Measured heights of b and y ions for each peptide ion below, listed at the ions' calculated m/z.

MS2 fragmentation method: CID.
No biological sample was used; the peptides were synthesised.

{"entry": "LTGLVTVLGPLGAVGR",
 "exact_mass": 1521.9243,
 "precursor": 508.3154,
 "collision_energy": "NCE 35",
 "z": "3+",
 "peaks": {"166.108": [1, "y3^2"], "175.119": [22, "y1"], "215.139": [7, "b2"], "230.137": [2, "y5^2"], "232.140": [15, "y2"], "272.160": [12, "b3"], "286.679": [1, "y6^2"], "331.209": [19, "y3"], "335.206": [66, "y7^2"], "363.716": [53, "y8^2"], "385.245": [11, "b4"], "402.246": [29, "y4"], "420.259": [58, "y9^2"], "459.267": [100, "y5"], "484.313": [14, "b5"], "520.317": [5, "y11^2"], "569.851": [10, "y12^2"], "572.352": [12, "y6"], "626.393": [4, "y13^2"], "654.904": [11, "y14^2"], "669.404": [26, "y7"], "684.429": [18, "b7"], "705.427": [14, "y15^2"], "726.426": [14, "y8"], "797.513": [13, "b8"], "839.510": [6, "y9"], "854.535": [7, "b9"], "951.587": [2, "b10"], "1064.671": [1, "b11"]}}

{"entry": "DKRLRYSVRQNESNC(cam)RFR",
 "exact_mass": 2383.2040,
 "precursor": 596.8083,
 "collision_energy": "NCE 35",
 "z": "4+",
 "peaks": {"175.119": [10, "y1"], "200.619": [1, "b3^2"], "213.445": [1, "y4^3"], "223.810": [1, "b5^3"], "244.129": [5, "b2"], "251.459": [4, "y5^3"], "257.161": [5, "b4^2"], "278.164": [7, "b6^3"], "280.470": [1, "y6^3"], "307.175": [2, "b7^3"], "319.663": [8, "y4^2"], "322.187": [20, "y2"], "323.484": [7, "y7^3"], "335.211": [9, "b5^2"], "361.498": [3, "y8^3"], "376.685": [9, "y5^2"], "392.232": [7, "b9^3"], "400.230": [7, "b3"], "404.184": [8, "y9^3"], "416.743": [30, "b6^2"], "456.218": [6, "y10^3"], "460.259": [8, "b7^2"], "478.288": [14, "y3"], "484.722": [17, "y7^2"], "489.241": [17, "y11^3"], "509.793": [31, "b8^2"], "513.314": [24, "b4"], "515.946": [23, "b12^3"], "518.251": [16, "y12^3"], "541.743": [51, "y8^2"], "544.957": [42, "b13^3"], "572.606": [30, "y13^3"], "605.773": [45, "y9^2"], "624.640": [14, "y14^3"], "636.315": [30, "b15^3"], "638.319": [19, "y4"], "651.873": [32, "b10^2"], "662.334": [71, "y15^3"], "683.823": [44, "y10^2"], "688.349": [29, "b16^3"], "708.895": [43, "b11^2"], "714.368": [42, "y16^3"], "733.357": [22, "y11^2"], "752.362": [26, "y5"], "757.066": [28, "y17^3"], "773.416": [100, "b12^2"], "776.874": [11, "y12^2"], "816.932": [10, "b13^2"], "832.479": [8, "b6"], "839.394": [17, "y6"], "858.405": [25, "y13^2"], "919.511": [3, "b7"], "936.456": [3, "y14^2"], "968.437": [4, "y7"], "1018.579": [4, "b8"], "1082.480": [1, "y8"], "1105.553": [1, "b17^2"], "1174.680": [1, "b9"], "1210.538": [1, "y9"]}}

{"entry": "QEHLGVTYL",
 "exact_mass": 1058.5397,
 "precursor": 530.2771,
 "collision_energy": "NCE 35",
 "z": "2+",
 "peaks": {"258.108": [1, "b2"], "283.140": [1, "b5^2"], "295.165": [56, "y2"], "332.674": [1, "b6^2"], "383.198": [2, "b7^2"], "395.167": [4, "b3"], "396.213": [47, "y3"], "464.730": [100, "b8^2"], "495.281": [3, "y4"], "508.251": [10, "b4"], "552.303": [4, "y5"], "565.273": [2, "b5"], "664.341": [71, "b6"], "665.387": [23, "y6"], "765.389": [54, "b7"], "802.446": [3, "y7"], "928.452": [21, "b8"], "931.488": [1, "y8"]}}

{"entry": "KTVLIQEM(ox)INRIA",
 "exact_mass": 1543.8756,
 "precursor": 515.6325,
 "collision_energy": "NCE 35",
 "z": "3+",
 "peaks": {"165.113": [1, "b3^2"], "180.124": [1, "y3^2"], "203.139": [5, "y2"], "230.150": [1, "b2"], "237.145": [1, "y4^2"], "278.197": [1, "b5^2"], "293.687": [3, "y5^2"], "329.218": [5, "b3"], "342.226": [8, "b6^2"], "359.240": [9, "y3"], "367.205": [10, "y6^2"], "406.747": [9, "b7^2"], "431.726": [17, "y7^2"], "442.302": [26, "b4"], "473.283": [41, "y4"], "480.265": [21, "b8^2"], "495.755": [68, "y8^2"], "536.807": [10, "b9^2"], "552.298": [23, "y9^2"], "555.386": [67, "b5"], "586.367": [26, "y5"], "593.829": [7, "b10^2"], "608.840": [9, "y10^2"], "658.374": [4, "y11^2"], "671.879": [100, "b11^2"], "683.445": [16, "b6"], "708.898": [2, "y12^2"], "728.421": [96, "b12^2"], "733.403": [10, "y6"], "812.488": [8, "b7"], "862.445": [10, "y7"], "959.523": [5, "b8"], "990.504": [1, "y8"], "1072.607": [1, "b9"], "1103.588": [1, "y9"], "1216.672": [1, "y10"]}}

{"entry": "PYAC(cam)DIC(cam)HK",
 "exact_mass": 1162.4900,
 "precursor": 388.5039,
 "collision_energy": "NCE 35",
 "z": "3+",
 "peaks": {"142.589": [1, "y2^2"], "147.113": [4, "y1"], "222.605": [3, "y3^2"], "261.123": [11, "b2"], "279.147": [100, "y4^2"], "284.172": [6, "y2"], "332.160": [5, "b3"], "336.660": [2, "y5^2"], "416.676": [14, "y6^2"], "444.202": [62, "y3"], "452.194": [79, "y7^2"], "492.191": [6, "b4"], "509.199": [8, "b8^2"], "533.726": [90, "y8^2"], "557.286": [10, "y4"], "607.218": [74, "b5"], "672.313": [10, "y5"], "720.302": [2, "b6"], "832.344": [6, "y6"], "880.333": [2, "b7"], "903.381": [1, "y7"]}}

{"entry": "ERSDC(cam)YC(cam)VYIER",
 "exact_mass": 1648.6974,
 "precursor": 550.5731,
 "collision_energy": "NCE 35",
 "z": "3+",
 "peaks": {"175.119": [3, "y1"], "187.095": [1, "b3^2"], "209.126": [1, "y3^2"], "244.609": [1, "b4^2"], "286.151": [3, "b2"], "290.658": [10, "y4^2"], "304.162": [11, "y2"], "324.624": [2, "b5^2"], "340.192": [5, "y5^2"], "373.183": [1, "b3"], "406.156": [12, "b6^2"], "417.246": [30, "y3"], "420.208": [16, "y6^2"], "486.171": [42, "b7^2"], "488.210": [3, "b4"], "501.739": [9, "y7^2"], "535.705": [39, "b8^2"], "580.309": [100, "y4"], "617.237": [19, "b9^2"], "648.241": [6, "b5"], "673.779": [8, "b10^2"], "679.377": [42, "y5"], "682.784": [3, "y10^2"], "738.300": [3, "b11^2"], "811.304": [6, "b6"], "839.408": [17, "y6"], "971.335": [6, "b7"], "1002.471": [3, "y7"], "1070.403": [5, "b8"], "1233.466": [1, "b9"]}}

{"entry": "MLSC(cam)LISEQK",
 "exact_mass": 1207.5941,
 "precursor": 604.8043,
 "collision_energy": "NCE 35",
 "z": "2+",
 "peaks": {"245.132": [16, "b2"], "275.171": [7, "y2"], "332.164": [7, "b3"], "359.211": [1, "y6^2"], "404.214": [8, "y3"], "439.226": [2, "y7^2"], "482.742": [18, "y8^2"], "491.246": [74, "y4"], "492.194": [17, "b4"], "539.284": [10, "y9^2"], "717.414": [21, "y6"], "718.363": [37, "b6"], "805.395": [6, "b7"], "877.445": [22, "y7"], "934.437": [5, "b8"], "964.477": [100, "y8"], "1062.496": [9, "b9"], "1077.561": [6, "y9"]}}

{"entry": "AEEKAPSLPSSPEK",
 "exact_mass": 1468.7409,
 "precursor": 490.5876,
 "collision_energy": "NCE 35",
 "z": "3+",
 "peaks": {"147.113": [1, "y1"], "187.108": [1, "y3^2"], "201.087": [4, "b2"], "265.134": [1, "b5^2"], "274.140": [1, "y5^2"], "276.155": [1, "y2"], "313.661": [4, "b6^2"], "322.666": [100, "y6^2"], "330.130": [1, "b3"], "357.177": [1, "b7^2"], "373.208": [1, "y3"], "379.208": [3, "y7^2"], "413.719": [23, "b8^2"], "458.225": [1, "b4"], "460.240": [2, "y4"], "462.245": [3, "b9^2"], "471.251": [2, "y9^2"], "505.761": [1, "b10^2"], "506.769": [1, "y10^2"], "529.262": [1, "b5"], "547.272": [4, "y5"], "549.277": [1, "b11^2"], "570.817": [2, "y11^2"], "626.314": [14, "b6"], "635.338": [23, "y12^2"], "644.325": [56, "y6"], "662.325": [1, "b13^2"], "699.859": [1, "y13^2"], "713.346": [8, "b7"], "757.409": [1, "y7"], "826.430": [35, "b8"], "844.441": [1, "y8"], "941.494": [1, "y9"], "1012.531": [1, "y10"], "1097.547": [1, "b11"]}}

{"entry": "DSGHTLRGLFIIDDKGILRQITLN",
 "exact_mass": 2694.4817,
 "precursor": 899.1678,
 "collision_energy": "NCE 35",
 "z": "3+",
 "peaks": {"306.143": [1, "b6^2"], "347.193": [3, "y3"], "384.193": [2, "b7^2"], "397.147": [6, "b4"], "412.704": [4, "b8^2"], "429.264": [2, "y7^2"], "460.277": [5, "y4"], "469.246": [12, "b9^2"], "498.194": [7, "b5"], "514.317": [2, "y9^2"], "542.780": [74, "b10^2"], "578.364": [37, "y10^2"], "588.335": [3, "y5"], "599.322": [57, "b11^2"], "611.278": [6, "b6"], "635.878": [19, "y11^2"], "655.864": [30, "b12^2"], "693.391": [8, "y12^2"], "713.378": [50, "b13^2"], "744.436": [28, "y6"], "749.933": [9, "y13^2"], "767.379": [23, "b7"], "824.401": [10, "b8"], "834.939": [35, "b15^2"], "857.520": [50, "y7"], "863.450": [36, "b16^2"], "880.009": [10, "y15^2"], "919.992": [35, "b17^2"], "936.551": [3, "y16^2"], "937.485": [23, "b9"], "965.062": [4, "y17^2"], "970.604": [20, "y8"], "976.534": [33, "b18^2"], "1027.626": [100, "y9"], "1054.584": [42, "b19^2"], "1084.553": [46, "b10"], "1099.655": [4, "y19^2"], "1118.614": [29, "b20^2"], "1150.178": [6, "y20^2"], "1155.721": [11, "y10"], "1175.156": [78, "b21^2"], "1197.637": [48, "b11"], "1218.708": [7, "y21^2"], "1225.679": [26, "b22^2"], "1270.748": [10, "y11"], "1282.221": [12, "b23^2"], "1290.735": [1, "y23^2"], "1310.722": [33, "b12"], "1385.775": [11, "y12"], "1425.749": [54, "b13"], "1498.859": [5, "y13"], "1540.775": [37, "b14"], "1611.943": [1, "y14"], "1668.870": [3, "b15"], "1725.892": [1, "b16"], "1759.011": [1, "y15"], "1838.976": [1, "b17"], "1952.060": [1, "b18"]}}

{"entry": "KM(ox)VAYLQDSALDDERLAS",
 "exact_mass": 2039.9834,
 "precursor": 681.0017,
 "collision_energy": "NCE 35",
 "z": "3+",
 "peaks": {"276.138": [1, "b2"], "290.171": [1, "y3"], "345.674": [1, "y6^2"], "375.206": [2, "b3"], "403.188": [1, "y7^2"], "425.728": [5, "b7^2"], "446.243": [8, "b4"], "446.272": [8, "y4"], "459.730": [6, "y8^2"], "483.242": [8, "b8^2"], "495.249": [3, "y9^2"], "526.758": [9, "b9^2"], "538.765": [3, "y10^2"], "562.276": [13, "b10^2"], "575.315": [6, "y5"], "596.278": [5, "y11^2"], "609.307": [14, "b5"], "618.818": [32, "b11^2"], "660.307": [21, "y12^2"], "676.332": [1, "b12^2"], "690.342": [5, "y6"], "722.391": [4, "b6"], "733.845": [3, "b13^2"], "798.367": [7, "b14^2"], "798.381": [7, "y14^2"], "805.369": [11, "y7"], "833.900": [2, "y15^2"], "850.449": [8, "b7"], "876.417": [48, "b15^2"], "883.434": [4, "y16^2"], "918.453": [11, "y8"], "932.959": [100, "b16^2"], "956.951": [20, "y17^2"], "965.476": [4, "b8"], "968.478": [32, "b17^2"], "989.490": [2, "y9"], "1052.508": [3, "b9"], "1076.522": [1, "y10"], "1123.545": [4, "b10"], "1191.549": [1, "y11"], "1236.629": [1, "b11"], "1351.656": [1, "b12"]}}

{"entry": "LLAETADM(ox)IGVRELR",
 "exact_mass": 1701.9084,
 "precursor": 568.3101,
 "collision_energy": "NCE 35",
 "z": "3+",
 "peaks": {"175.119": [1, "y1"], "209.126": [1, "y3^2"], "227.175": [8, "b2"], "287.177": [1, "y4^2"], "288.203": [1, "y2"], "298.213": [2, "b3"], "336.711": [1, "y5^2"], "365.222": [2, "y6^2"], "417.246": [1, "y3"], "421.764": [1, "y7^2"], "427.255": [2, "b4"], "495.282": [2, "y8^2"], "528.303": [1, "b5"], "552.795": [3, "y9^2"], "573.347": [1, "y4"], "588.314": [5, "y10^2"], "599.340": [1, "b6"], "638.838": [18, "y11^2"], "643.842": [1, "b12^2"], "672.415": [1, "y5"], "703.359": [16, "y12^2"], "708.364": [1, "b13^2"], "714.367": [1, "b7"], "729.437": [1, "y6"], "738.877": [100, "y13^2"], "795.419": [6, "y14^2"], "842.521": [1, "y7"], "861.402": [1, "b8"], "974.486": [1, "b9"], "989.556": [1, "y8"], "1031.508": [1, "b10"], "1104.583": [1, "y9"], "1130.576": [1, "b11"], "1286.677": [1, "b12"], "1415.720": [1, "b13"]}}

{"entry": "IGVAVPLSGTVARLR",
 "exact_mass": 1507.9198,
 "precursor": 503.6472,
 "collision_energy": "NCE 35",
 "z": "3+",
 "peaks": {"171.113": [4, "b2"], "175.119": [1, "y1"], "258.174": [1, "y4^2"], "270.181": [7, "b3"], "341.218": [6, "b4"], "386.743": [1, "y7^2"], "440.287": [18, "b5"], "486.801": [1, "y9^2"], "535.327": [100, "y10^2"], "537.340": [1, "b6"], "584.862": [37, "y11^2"], "620.380": [95, "y12^2"], "650.424": [1, "b7"], "669.914": [21, "y13^2"], "698.425": [57, "y14^2"], "737.456": [1, "b8"], "794.477": [1, "b9"], "895.525": [1, "b10"]}}

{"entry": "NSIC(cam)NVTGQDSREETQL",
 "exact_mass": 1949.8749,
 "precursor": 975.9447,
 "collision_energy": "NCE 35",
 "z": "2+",
 "peaks": {"315.166": [2, "b3"], "361.208": [9, "y3"], "475.197": [4, "b4"], "489.230": [1, "y8^2"], "490.251": [3, "y4"], "553.260": [1, "y9^2"], "589.240": [3, "b5"], "619.293": [5, "y5"], "632.294": [1, "y11^2"], "666.802": [2, "b12^2"], "681.828": [2, "y12^2"], "688.308": [24, "b6"], "731.323": [4, "b13^2"], "775.394": [15, "y6"], "789.356": [12, "b7"], "795.844": [20, "b14^2"], "818.865": [24, "y14^2"], "846.368": [33, "b15^2"], "846.377": [33, "b8"], "862.427": [37, "y7"], "875.407": [22, "y15^2"], "910.397": [100, "b16^2"], "918.923": [8, "y16^2"], "1089.463": [16, "b10"], "1105.512": [9, "y9"], "1162.533": [55, "y10"], "1176.495": [4, "b11"], "1263.581": [77, "y11"], "1332.596": [18, "b12"], "1362.650": [13, "y12"], "1461.639": [15, "b13"], "1476.693": [19, "y13"], "1590.681": [35, "b14"], "1636.723": [14, "y14"], "1691.729": [26, "b15"], "1749.807": [1, "y15"]}}